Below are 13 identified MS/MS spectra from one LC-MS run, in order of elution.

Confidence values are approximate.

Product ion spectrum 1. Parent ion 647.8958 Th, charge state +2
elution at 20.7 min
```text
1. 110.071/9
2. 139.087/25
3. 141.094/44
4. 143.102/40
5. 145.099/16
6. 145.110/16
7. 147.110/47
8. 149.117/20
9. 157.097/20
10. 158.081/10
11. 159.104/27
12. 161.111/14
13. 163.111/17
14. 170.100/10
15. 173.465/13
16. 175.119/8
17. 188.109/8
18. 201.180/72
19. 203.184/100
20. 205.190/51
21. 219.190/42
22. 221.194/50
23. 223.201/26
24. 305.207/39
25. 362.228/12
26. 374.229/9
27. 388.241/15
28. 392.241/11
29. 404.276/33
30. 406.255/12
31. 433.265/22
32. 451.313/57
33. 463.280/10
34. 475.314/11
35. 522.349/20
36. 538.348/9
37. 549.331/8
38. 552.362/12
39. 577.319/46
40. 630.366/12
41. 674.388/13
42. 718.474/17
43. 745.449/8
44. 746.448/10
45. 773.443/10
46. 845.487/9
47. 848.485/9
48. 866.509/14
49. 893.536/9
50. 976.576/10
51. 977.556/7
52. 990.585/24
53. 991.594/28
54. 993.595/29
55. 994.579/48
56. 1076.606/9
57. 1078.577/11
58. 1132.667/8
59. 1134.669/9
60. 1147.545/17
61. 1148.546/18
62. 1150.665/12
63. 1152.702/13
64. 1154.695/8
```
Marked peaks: 451.31 y1 +K[iTRAQ8plex], 522.35 y2 +A, 718.47 y4 +PV, 406.26 b1 +[iTRAQ8plex]-T, 463.28 b2 +G, 577.32 b3 +N, 674.39 b4 +P, 773.44 b5 +V, 549.33 a3, 745.45 a5
Match: [iTRAQ8plex]-TGNPVAK[iTRAQ8plex]
Certainty: high, 90%
Modified residues: an iTRAQ 8-plex tag on the N-terminus and an iTRAQ 8-plex tag on K7
Matched intensity: 15%
Bonds covered: 6 of 6
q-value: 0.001

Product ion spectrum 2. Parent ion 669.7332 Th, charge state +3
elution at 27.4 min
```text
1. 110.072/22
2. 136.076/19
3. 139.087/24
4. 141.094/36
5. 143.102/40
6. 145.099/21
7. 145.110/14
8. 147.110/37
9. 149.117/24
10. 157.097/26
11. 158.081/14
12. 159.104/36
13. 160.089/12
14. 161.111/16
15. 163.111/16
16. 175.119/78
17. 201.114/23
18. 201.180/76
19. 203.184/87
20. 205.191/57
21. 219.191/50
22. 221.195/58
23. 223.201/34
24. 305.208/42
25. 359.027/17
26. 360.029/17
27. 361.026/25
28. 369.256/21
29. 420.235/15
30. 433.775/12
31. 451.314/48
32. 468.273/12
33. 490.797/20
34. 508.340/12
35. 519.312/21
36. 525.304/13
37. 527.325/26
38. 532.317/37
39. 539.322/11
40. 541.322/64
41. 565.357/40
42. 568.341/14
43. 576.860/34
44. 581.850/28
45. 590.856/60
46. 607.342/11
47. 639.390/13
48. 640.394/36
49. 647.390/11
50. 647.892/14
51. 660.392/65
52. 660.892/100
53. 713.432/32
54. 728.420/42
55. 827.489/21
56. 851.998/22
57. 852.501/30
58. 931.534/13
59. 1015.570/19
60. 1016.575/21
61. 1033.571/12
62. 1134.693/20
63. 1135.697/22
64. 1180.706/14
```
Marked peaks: 451.31 y1 +K[iTRAQ8plex], 508.34 y2 +G, 565.36 y3 +G, 728.42 y4 +Y, 827.49 y5 +V, 369.26 b1²⁺ +[iTRAQ8plex]-K[iTRAQ8plex], 433.78 b2²⁺ +E, 490.80 b4²⁺ +GG, 541.32 b5²⁺ +T, 1180.71 b6 +V, 590.86 b6²⁺, 640.39 b7²⁺ +V, 532.32 b5-H2O²⁺, 581.85 b6-H2O²⁺, 136.08 imm(Y), 305.21 whole tag
Match: [iTRAQ8plex]-K[iTRAQ8plex]EGGTVVYGGK[iTRAQ8plex]
Certainty: very high, 99%
Modified residues: an iTRAQ 8-plex tag on the N-terminus, an iTRAQ 8-plex tag on K1 and an iTRAQ 8-plex tag on K11
Matched intensity: 27%
Bonds covered: 9 of 10
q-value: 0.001

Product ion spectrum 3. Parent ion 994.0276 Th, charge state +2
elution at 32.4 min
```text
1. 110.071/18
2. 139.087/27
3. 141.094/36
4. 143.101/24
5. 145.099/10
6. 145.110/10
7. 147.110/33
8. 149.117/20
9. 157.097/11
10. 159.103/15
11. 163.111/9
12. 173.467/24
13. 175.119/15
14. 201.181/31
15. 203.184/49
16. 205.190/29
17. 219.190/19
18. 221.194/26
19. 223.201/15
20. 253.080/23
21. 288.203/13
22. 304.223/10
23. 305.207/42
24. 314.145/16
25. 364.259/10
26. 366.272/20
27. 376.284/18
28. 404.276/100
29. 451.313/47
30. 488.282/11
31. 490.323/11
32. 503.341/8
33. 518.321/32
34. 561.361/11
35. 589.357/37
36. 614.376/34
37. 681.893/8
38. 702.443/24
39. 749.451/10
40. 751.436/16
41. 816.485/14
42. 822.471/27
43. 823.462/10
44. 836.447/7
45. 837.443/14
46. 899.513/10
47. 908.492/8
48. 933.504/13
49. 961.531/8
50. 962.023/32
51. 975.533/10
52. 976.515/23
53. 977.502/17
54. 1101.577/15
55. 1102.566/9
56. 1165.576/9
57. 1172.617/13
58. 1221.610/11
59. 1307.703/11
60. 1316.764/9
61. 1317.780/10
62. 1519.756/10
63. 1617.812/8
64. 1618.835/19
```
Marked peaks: 451.31 y1 +K[iTRAQ8plex], 614.38 y2 +Y, 751.44 y3 +H, 822.47 y4 +A, 404.28 b1 +[iTRAQ8plex]-V, 518.32 b2 +N, 589.36 b3 +A, 702.44 b4 +I, 816.49 b5 +N, 1165.58 b8 +M[Oxidation]SD, 1221.61 y8-CH4SO, 1101.58 b8-CH4SO, 1172.62 b9-CH4SO, 376.28 a1, 490.32 a2, 561.36 a3, 962.02 prec-CH4SO²⁺, 110.07 imm(H)
Match: [iTRAQ8plex]-VNAINM[Oxidation]SDAHYK[iTRAQ8plex]
Certainty: very high, 99%
Modified residues: an iTRAQ 8-plex tag on the N-terminus, oxidation on M6 and an iTRAQ 8-plex tag on K12
Matched intensity: 38%
Bonds covered: 9 of 11
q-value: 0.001

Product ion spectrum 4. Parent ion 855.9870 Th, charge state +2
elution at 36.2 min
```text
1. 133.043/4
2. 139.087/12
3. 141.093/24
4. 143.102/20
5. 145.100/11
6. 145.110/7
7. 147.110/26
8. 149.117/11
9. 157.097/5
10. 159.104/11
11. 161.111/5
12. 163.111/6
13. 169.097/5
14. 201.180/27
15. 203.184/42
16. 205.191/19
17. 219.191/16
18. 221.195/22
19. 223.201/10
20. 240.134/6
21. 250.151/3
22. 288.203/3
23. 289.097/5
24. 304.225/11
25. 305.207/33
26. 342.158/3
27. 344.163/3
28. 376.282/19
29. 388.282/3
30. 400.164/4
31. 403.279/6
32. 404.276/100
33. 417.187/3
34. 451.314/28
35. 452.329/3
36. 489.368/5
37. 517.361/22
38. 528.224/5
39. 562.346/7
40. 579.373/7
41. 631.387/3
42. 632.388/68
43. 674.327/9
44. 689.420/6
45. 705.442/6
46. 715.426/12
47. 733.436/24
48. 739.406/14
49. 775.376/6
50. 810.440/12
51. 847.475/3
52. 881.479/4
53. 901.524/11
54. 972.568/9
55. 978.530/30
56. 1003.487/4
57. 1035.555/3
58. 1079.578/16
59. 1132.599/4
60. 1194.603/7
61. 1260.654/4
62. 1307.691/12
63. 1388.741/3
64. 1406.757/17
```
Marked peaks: 451.31 y1 +K[iTRAQ8plex], 579.37 y2 +Q, 739.41 y3 +C[Carbamidomethyl], 810.44 y4 +A, 881.48 y5 +A, 978.53 y6 +P, 1079.58 y7 +T, 1194.60 y8 +D, 1307.69 y9 +L, 404.28 b1 +[iTRAQ8plex]-V, 517.36 b2 +L, 632.39 b3 +D, 733.44 b4 +T, 901.52 b6 +PA, 972.57 b7 +A, 1132.60 b8 +C[Carbamidomethyl], 1260.65 b9 +Q, 562.35 y2-NH3, 715.43 b4-H2O, 376.28 a1, 489.37 a2, 705.44 a4, 847.48 prec-NH3²⁺, 169.10 int. PA, 240.13 int. PAA, 289.10 int. C[Carbamidomethyl]Q, 400.16 int. PAAC[Carbamidomethyl], 528.22 int. PAAC[Carbamidomethyl]Q, 133.04 imm(C(cam))
Match: [iTRAQ8plex]-VLDTPAAC[Carbamidomethyl]QK[iTRAQ8plex]
Certainty: very high, 99%
Modified residues: an iTRAQ 8-plex tag on the N-terminus, carbamidomethylation on C8 and an iTRAQ 8-plex tag on K10
Matched intensity: 53%
Bonds covered: 9 of 9
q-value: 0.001

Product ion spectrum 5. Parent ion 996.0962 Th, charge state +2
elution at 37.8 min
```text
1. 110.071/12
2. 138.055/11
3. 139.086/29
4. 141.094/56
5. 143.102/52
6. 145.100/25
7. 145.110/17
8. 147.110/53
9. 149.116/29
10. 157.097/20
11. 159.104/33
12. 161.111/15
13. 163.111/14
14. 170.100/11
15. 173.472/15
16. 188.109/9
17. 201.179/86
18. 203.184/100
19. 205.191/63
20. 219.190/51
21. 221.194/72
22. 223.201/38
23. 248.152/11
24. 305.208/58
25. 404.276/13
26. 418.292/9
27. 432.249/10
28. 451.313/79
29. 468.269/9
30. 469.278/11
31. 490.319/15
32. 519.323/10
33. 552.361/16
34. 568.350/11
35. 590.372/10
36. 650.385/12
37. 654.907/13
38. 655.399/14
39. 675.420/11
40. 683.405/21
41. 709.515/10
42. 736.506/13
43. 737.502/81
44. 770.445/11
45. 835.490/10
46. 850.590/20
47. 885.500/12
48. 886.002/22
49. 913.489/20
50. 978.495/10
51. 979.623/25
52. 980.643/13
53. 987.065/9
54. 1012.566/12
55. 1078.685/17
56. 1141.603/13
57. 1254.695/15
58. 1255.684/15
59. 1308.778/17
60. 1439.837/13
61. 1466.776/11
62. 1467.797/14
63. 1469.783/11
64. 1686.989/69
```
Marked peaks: 451.31 y1 +K[iTRAQ8plex], 552.36 y2 +T, 683.41 y3 +M, 913.49 y5 +TE, 1012.57 y6 +V, 1141.60 y7 +E, 1254.70 y8 +L, 737.50 b1 +[iTRAQ8plex]-K[iTRAQ8plex], 850.59 b2 +L, 979.62 b3 +E, 1078.69 b4 +V, 590.37 b5²⁺ +T, 1308.78 b6 +E, 654.91 b6²⁺, 1439.84 b7 +M, 709.52 a1, 305.21 whole tag
Match: [iTRAQ8plex]-K[iTRAQ8plex]LEVTEMTK[iTRAQ8plex]
Certainty: very high, 99%
Modified residues: an iTRAQ 8-plex tag on the N-terminus, an iTRAQ 8-plex tag on K1 and an iTRAQ 8-plex tag on K9
Matched intensity: 27%
Bonds covered: 8 of 8
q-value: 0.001

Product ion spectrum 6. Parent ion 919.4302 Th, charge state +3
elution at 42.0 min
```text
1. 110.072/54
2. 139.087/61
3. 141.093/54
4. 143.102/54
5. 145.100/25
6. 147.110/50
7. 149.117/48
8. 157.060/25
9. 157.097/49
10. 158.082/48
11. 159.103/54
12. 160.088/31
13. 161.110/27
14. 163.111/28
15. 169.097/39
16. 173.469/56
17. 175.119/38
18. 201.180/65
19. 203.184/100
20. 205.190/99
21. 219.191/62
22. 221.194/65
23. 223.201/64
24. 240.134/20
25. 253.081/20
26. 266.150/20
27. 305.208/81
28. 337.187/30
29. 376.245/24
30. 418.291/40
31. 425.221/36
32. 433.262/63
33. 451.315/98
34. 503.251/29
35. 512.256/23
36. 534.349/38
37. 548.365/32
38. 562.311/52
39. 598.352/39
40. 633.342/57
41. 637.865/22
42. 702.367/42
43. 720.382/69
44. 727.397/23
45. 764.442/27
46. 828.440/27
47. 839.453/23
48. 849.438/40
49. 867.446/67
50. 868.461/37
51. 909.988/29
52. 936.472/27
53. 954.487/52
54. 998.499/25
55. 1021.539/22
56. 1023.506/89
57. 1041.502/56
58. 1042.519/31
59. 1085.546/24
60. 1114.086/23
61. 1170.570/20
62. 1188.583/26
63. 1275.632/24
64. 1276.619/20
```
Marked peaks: 451.32 y1 +K[iTRAQ8plex], 598.35 y2 +M[Oxidation], 727.40 y3 +E, 828.44 y4 +T, 562.31 b2 +[iTRAQ8plex]-QE, 633.34 b3 +A, 720.38 b4 +S, 867.45 b5 +F, 954.49 b6 +S, 1041.50 b7 +S, 1188.58 b8 +F, 1275.63 b9 +S, 764.44 y4-CH4SO, 1085.55 y7-CH4SO, 702.37 b4-H2O, 849.44 b5-H2O, 936.47 b6-H2O, 1023.51 b7-H2O, 1170.57 b8-H2O, 839.45 a5
Match: [iTRAQ8plex]-QEASFSSFSSSSASSM[Oxidation]TEM[Oxidation]K[iTRAQ8plex]
Certainty: very high, 99%
Modified residues: an iTRAQ 8-plex tag on the N-terminus, oxidation on M16, oxidation on M19 and an iTRAQ 8-plex tag on K20
Matched intensity: 32%
Bonds covered: 12 of 19
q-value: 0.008

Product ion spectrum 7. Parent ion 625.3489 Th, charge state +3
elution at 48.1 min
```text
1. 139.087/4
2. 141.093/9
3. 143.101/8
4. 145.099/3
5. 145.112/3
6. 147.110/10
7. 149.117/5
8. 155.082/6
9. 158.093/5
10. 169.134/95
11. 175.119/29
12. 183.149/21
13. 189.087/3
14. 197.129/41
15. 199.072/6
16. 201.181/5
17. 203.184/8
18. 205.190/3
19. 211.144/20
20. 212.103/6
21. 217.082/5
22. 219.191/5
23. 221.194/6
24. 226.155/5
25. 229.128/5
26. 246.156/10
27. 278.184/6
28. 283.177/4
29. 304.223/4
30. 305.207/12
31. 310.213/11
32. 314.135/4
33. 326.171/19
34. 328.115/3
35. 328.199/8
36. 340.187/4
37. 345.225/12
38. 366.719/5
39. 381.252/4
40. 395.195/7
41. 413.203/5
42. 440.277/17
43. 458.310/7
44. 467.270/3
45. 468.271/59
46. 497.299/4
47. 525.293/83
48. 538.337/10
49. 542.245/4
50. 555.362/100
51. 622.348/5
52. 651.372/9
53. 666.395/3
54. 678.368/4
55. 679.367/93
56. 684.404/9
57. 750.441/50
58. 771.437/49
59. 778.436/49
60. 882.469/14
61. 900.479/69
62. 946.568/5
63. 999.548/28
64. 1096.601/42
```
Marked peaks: 175.12 y1 +R, 246.16 y2 +A, 345.23 y3 +V, 458.31 y4 +I, 555.36 y5 +P, 278.18 y5²⁺, 684.40 y6 +E, 771.44 y7 +S, 900.48 y8 +E, 999.55 y9 +V, 1096.60 y10 +P, 468.27 b1 +[iTRAQ8plex]-Y, 525.29 b2 +G, 622.35 b3 +P, 679.37 b4 +G, 778.44 b5 +V, 158.09 y1-NH3, 229.13 y2-NH3, 328.20 y3-NH3, 538.34 y5-NH3, 666.40 y6-H2O, 882.47 y8-H2O, 440.28 a1, 497.30 a2, 750.44 a5, 155.08 int. GP, 169.13 int. VP-CO, 183.15 int. PI-CO, 189.09 int. ES-CO, 197.13 int. VP, 199.07 int. ES-H2O, 211.14 int. PI, 212.10 int. GPG, 217.08 int. ES, 310.21 int. PIV, 314.14 int. SEP, 326.17 int. PVE, 340.19 int. EPI, 381.25 int. PIVA, 413.20 int. PVES, 542.25 int. PVESE
Match: [iTRAQ8plex]-YGPGVPVESEPIVAR
Certainty: very high, 99%
Modified residues: an iTRAQ 8-plex tag on the N-terminus
Matched intensity: 88%
Bonds covered: 14 of 14
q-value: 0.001

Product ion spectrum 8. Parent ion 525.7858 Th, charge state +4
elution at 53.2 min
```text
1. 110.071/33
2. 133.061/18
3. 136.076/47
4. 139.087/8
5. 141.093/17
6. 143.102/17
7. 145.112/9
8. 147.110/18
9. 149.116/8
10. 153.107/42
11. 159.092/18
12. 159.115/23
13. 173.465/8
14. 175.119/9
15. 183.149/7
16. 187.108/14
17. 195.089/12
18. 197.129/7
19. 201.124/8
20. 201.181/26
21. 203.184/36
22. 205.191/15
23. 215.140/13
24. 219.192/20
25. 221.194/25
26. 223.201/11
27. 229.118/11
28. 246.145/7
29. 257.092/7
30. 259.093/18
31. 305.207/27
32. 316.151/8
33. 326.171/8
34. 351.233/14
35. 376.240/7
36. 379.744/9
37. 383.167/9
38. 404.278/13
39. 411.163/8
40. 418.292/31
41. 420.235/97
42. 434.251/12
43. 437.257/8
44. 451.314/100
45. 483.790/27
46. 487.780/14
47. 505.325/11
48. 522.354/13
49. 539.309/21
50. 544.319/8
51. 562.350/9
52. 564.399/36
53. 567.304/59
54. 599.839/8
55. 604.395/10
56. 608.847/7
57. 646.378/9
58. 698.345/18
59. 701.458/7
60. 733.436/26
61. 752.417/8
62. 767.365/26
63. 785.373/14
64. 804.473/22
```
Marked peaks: 451.31 y1 +K[iTRAQ8plex], 564.40 y2 +I, 701.46 y3 +H, 351.23 y3²⁺, 379.74 y4²⁺ +G, 437.26 y5²⁺ +D, 487.78 y6²⁺ +T, 544.32 y7²⁺ +L, 608.85 y8²⁺ +E, 420.24 b1 +[iTRAQ8plex]-D, 567.30 b2 +F, 698.35 b3 +M, 785.37 b4 +S, 599.84 y8-H2O²⁺, 767.37 b4-H2O, 539.31 a2, 316.15 int. SVE, 411.16 int. TDGH, 110.07 imm(H)
Match: [iTRAQ8plex]-DFMSVELTDGHIK[iTRAQ8plex]
Certainty: very high, 99%
Modified residues: an iTRAQ 8-plex tag on the N-terminus and an iTRAQ 8-plex tag on K13
Matched intensity: 41%
Bonds covered: 12 of 12
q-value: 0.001

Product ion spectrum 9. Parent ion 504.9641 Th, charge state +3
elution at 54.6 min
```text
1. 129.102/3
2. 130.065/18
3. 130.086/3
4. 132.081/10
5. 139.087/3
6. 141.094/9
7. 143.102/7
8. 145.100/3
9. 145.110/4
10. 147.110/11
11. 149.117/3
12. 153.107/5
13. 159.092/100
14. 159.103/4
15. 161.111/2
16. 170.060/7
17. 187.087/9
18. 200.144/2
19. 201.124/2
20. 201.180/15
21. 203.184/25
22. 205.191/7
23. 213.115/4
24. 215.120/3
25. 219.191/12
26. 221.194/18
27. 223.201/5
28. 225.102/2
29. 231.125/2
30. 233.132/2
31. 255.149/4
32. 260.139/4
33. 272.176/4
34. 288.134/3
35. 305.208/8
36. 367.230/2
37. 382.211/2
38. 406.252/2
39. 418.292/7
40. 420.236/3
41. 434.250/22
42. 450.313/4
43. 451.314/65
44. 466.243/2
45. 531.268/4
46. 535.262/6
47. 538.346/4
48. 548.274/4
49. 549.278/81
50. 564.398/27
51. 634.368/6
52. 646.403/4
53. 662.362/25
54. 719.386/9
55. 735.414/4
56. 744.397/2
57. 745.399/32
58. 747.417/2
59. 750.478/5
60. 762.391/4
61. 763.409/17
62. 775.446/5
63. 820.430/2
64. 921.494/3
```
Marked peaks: 451.31 y1 +K[iTRAQ8plex], 564.40 y2 +L, 750.48 y3 +W, 434.25 b1 +[iTRAQ8plex]-E, 549.28 b2 +D, 662.36 b3 +L, 763.41 b4 +T, 367.23 y3-NH3²⁺, 531.27 b2-H2O, 745.40 b4-H2O, 406.25 a1, 634.37 a3, 735.41 a4, 260.14 int. TW-CO, 288.13 int. TW, 159.09 imm(W), 305.21 whole tag
Match: [iTRAQ8plex]-EDLTWLK[iTRAQ8plex]
Certainty: very high, 99%
Modified residues: an iTRAQ 8-plex tag on the N-terminus and an iTRAQ 8-plex tag on K7
Matched intensity: 60%
Bonds covered: 6 of 6
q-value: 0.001

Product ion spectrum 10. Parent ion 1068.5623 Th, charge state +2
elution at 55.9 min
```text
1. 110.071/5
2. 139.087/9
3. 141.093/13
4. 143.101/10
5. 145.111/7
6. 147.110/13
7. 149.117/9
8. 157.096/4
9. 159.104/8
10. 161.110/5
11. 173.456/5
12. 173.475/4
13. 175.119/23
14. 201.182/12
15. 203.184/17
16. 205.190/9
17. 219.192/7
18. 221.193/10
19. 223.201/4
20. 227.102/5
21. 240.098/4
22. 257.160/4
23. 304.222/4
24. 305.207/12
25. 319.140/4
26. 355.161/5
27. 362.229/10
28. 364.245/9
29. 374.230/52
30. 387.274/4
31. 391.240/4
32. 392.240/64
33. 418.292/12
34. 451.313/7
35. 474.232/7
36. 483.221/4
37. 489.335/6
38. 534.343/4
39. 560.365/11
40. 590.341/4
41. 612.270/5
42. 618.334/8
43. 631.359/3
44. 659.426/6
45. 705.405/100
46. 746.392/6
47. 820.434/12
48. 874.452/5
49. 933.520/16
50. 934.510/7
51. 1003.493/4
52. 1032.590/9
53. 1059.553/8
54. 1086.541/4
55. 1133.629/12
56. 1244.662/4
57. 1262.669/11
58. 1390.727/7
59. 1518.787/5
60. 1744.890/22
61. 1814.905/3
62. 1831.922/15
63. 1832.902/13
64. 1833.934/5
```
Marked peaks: 175.12 y1 +R, 387.27 y3 +IV, 534.34 y4 +F, 705.41 y6 +GN, 820.43 y7 +D, 933.52 y8 +L, 1032.59 y9 +V, 1133.63 y10 +T, 1262.67 y11 +E, 1390.73 y12 +Q, 1518.79 y13 +Q, 1744.89 y15 +PE, 392.24 b1 +[iTRAQ8plex]-S, 618.33 b3 +PE, 746.39 b4 +Q, 874.45 b5 +Q, 1003.49 b6 +E, 257.16 y2-NH3, 631.36 y5-NH3, 1244.66 y11-H2O, 1086.54 b7-H2O, 364.25 a1, 590.34 a3, 1059.55 prec-H2O²⁺, 227.10 int. PE, 319.14 int. GNF, 355.16 int. PEQ, 483.22 int. PEQQ
Match: [iTRAQ8plex]-SPEQQETVLDGNFIVR
Certainty: very high, 99%
Modified residues: an iTRAQ 8-plex tag on the N-terminus
Matched intensity: 52%
Bonds covered: 12 of 15
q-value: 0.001

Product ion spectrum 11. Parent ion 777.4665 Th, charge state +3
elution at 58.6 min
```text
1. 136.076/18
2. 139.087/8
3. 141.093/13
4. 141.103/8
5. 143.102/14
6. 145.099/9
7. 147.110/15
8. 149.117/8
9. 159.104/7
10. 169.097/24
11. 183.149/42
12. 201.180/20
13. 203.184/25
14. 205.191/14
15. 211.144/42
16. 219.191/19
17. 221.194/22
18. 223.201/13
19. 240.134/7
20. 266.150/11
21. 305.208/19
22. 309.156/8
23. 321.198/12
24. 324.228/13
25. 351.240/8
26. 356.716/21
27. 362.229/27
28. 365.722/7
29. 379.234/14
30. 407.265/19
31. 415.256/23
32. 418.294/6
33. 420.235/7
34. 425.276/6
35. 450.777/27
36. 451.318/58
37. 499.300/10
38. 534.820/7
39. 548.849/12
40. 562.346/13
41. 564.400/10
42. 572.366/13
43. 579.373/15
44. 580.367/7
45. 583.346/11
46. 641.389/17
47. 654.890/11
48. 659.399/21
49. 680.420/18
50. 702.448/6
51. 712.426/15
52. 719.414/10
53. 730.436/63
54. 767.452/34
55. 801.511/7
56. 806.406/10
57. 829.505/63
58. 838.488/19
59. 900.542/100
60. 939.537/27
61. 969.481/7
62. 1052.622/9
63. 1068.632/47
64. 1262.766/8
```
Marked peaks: 451.32 y1 +K[iTRAQ8plex], 579.37 y2 +Q, 680.42 y3 +T, 767.45 y4 +S, 838.49 y5 +A, 939.54 y6 +T, 1052.62 y7 +L, 1262.77 y9 +PL, 362.23 b1 +[iTRAQ8plex]-G, 572.37 b3 +PL, 659.40 b4 +S, 730.44 b5 +A, 829.51 b6 +V, 900.54 b7 +A, 1068.63 b9 +PA, 562.35 y2-NH3, 641.39 b4-H2O, 712.43 b5-H2O, 801.51 a6, 141.10 int. AP-CO, 169.10 int. AP, 183.15 int. PL-CO, 211.14 int. PL, 240.13 int. APA, 266.15 int. PAP, 324.23 int. PLL, 379.23 int. PAPL, 425.28 int. PLLT, 583.35 int. PLLTAS
Match: [iTRAQ8plex]-GPLSAVAPAPLLTASTQK[iTRAQ8plex]
Certainty: very high, 99%
Modified residues: an iTRAQ 8-plex tag on the N-terminus and an iTRAQ 8-plex tag on K18
Matched intensity: 62%
Bonds covered: 14 of 17
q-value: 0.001

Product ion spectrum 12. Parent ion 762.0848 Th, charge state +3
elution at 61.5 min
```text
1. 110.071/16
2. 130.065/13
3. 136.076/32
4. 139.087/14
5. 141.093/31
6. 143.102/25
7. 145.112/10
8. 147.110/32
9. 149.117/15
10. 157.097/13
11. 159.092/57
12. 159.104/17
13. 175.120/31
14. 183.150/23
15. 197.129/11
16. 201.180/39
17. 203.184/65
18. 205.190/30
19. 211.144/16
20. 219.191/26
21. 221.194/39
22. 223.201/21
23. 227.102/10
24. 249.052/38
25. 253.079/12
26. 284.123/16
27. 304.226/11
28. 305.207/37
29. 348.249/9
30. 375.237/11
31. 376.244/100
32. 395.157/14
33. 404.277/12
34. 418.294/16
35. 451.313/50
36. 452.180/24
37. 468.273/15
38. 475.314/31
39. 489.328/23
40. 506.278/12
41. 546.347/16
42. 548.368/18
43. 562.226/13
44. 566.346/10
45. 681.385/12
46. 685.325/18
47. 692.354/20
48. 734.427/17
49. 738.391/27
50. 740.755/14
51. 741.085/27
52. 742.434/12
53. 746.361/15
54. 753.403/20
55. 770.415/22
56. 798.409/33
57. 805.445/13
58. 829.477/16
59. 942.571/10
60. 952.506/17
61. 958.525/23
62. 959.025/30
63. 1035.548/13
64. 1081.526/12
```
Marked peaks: 175.12 y1 +R, 375.24 y3 +VT, 506.28 y4 +M, 692.35 y5 +W, 805.45 y6 +L, 952.51 y7 +F, 376.24 b1 +[iTRAQ8plex]-A, 475.31 b2 +V, 753.40 b4 +YD, 1035.55 y8-CH4SO, 1081.53 y8-H2O, 348.25 a1, 740.76 prec-CH4SO³⁺, 136.08 imm(Y), 159.09 imm(W), 741.09 prec-CH4SO³⁺ 13C
Match: [iTRAQ8plex]-AVYDK[iTRAQ8plex]M[Oxidation]FLWMVTR
Certainty: very high, 99%
Modified residues: an iTRAQ 8-plex tag on the N-terminus, an iTRAQ 8-plex tag on K5 and oxidation on M6
Matched intensity: 29%
Bonds covered: 9 of 12
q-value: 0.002

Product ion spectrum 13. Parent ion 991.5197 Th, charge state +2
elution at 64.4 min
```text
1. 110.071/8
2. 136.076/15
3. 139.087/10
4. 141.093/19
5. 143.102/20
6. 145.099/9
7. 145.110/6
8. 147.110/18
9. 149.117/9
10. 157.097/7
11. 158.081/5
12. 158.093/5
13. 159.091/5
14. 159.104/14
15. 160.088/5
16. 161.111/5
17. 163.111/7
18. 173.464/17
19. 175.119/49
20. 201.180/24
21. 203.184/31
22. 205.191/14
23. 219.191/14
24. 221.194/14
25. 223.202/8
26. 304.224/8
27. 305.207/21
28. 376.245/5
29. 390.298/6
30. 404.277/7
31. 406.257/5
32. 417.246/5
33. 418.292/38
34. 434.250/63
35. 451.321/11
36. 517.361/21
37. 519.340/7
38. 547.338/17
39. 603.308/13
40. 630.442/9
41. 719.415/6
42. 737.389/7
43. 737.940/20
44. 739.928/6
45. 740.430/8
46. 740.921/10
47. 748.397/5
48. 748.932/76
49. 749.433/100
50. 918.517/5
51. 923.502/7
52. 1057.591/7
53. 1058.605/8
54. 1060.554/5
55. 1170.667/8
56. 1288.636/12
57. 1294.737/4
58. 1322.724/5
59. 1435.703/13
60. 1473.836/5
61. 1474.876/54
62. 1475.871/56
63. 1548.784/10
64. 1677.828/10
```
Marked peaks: 175.12 y1 +R, 1288.64 y11, 1435.70 y12 +F, 1548.78 y13 +I, 434.25 b1 +[iTRAQ8plex]-E, 547.34 b2 +I, 923.50 b6, 158.09 y1-NH3, 719.42 y6-NH3, 406.26 a1, 519.34 a2, 136.08 imm(Y)
Match: [iTRAQ8plex]-EIFGTAYC[Carbamidomethyl]TALYLR
Certainty: high, 90%
Modified residues: an iTRAQ 8-plex tag on the N-terminus and carbamidomethylation on C8
Matched intensity: 20%
Bonds covered: 5 of 13
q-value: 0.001

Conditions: This sample is of Sus scrofa domesticus origin. Sample conditions: run type: fraction series; strain: Duroc x Landrace x Large White crossbred; material: longissimus dorsi skeletal muscle; multiplexed diets: control (1.31% lysine), lysine deficiency (0.83% lysine), lysine rescue, pooled reference; fraction: 12. Peptides were generated by digestion with trypsin. Instrument and fragmentation method: Orbitrap Fusion, HCD.